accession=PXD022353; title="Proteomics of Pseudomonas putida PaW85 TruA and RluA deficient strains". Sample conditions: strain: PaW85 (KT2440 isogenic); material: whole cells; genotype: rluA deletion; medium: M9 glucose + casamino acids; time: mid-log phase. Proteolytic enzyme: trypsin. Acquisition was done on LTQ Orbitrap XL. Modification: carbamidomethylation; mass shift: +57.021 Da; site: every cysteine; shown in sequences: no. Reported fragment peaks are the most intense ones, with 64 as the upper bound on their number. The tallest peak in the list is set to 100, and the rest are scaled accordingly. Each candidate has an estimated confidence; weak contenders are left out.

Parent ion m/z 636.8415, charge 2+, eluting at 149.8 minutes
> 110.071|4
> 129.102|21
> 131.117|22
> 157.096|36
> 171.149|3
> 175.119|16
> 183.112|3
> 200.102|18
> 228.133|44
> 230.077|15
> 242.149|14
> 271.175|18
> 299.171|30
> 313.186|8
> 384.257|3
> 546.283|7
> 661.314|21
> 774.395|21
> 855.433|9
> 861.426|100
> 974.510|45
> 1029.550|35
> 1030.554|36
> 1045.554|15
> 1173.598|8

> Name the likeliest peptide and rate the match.
  VGAALSLDELER, almost certain, 99%

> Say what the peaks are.
175.119 y_1 +R, 546.283 y_4 +ELE, 661.314 y_5 +D, 774.395 y_6 +L, 861.426 y_7 +S, 974.510 y_8 +L, 1045.554 y_9 +A, 1173.598 y_11 +GA, 157.096 b_2 +VG, 228.133 b_3 +A, 299.171 b_4 +A, 129.102 a_2, 271.175 a_4, 200.102 internal GAA, 313.186 internal GAAL

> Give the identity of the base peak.
m/z 861.426 corresponds to y_7, i.e. the last 7 residues (SLDELER), charge 1+.

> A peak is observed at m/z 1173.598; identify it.
The peak at m/z 1173.598 is the ion y_11, which here means the last 11 residues (GAALSLDELER), charge 1+.

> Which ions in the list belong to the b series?
b2, b3 and b4.